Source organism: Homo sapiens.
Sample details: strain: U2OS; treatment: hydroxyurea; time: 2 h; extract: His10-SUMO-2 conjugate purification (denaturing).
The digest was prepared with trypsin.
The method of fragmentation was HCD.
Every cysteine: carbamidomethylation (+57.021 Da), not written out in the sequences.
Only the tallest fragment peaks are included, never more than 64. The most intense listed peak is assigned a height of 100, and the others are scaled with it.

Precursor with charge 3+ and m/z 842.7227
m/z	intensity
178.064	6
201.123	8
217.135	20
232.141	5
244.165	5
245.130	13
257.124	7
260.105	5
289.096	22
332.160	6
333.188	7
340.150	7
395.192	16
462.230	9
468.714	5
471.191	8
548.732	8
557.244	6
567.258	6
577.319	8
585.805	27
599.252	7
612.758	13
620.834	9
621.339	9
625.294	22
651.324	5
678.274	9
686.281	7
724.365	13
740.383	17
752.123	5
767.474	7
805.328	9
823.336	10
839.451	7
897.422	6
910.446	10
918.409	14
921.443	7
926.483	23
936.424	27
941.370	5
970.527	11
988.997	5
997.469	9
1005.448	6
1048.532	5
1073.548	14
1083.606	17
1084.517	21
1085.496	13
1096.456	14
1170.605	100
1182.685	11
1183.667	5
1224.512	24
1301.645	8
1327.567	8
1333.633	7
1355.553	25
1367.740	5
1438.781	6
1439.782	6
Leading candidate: EVYRCDICQMPFSVYSTLEK at M+1 (probable)
PTMs: only the fixed ones | Formula: C110H169N27O35S3 | Monoisotopic mass: 2524.1437 Da | Share of listed intensity explained: 58% | Bond coverage: 10 of 19 | Measured neutral mass: 2525.146 Da (M+1 peak)
Peak annotations: y_5+ at 577.319; y_6+ at 740.383; y_7+ at 839.451; y_8+ at 926.483; y_9+ at 1073.548; y_10+ at 1170.605; y_10++ at 585.805; y_11+ at 1301.645; y_11++ at 651.324; b_6+ at 823.336; b_7+ at 936.424; b_7++ at 468.714; b_8+ at 1096.456; b_8++ at 548.732; b_9+ at 1224.512; b_9++ at 612.758; b_10+ at 1355.553; b_10++ at 678.274; b_6-H2O+ at 805.328; b_7-H2O+ at 918.409; a_2+ at 201.123; internal-PF-CO at 217.135; internal-PF at 245.130; internal-QM at 260.105; internal-CQ at 289.096; internal-PFS at 332.160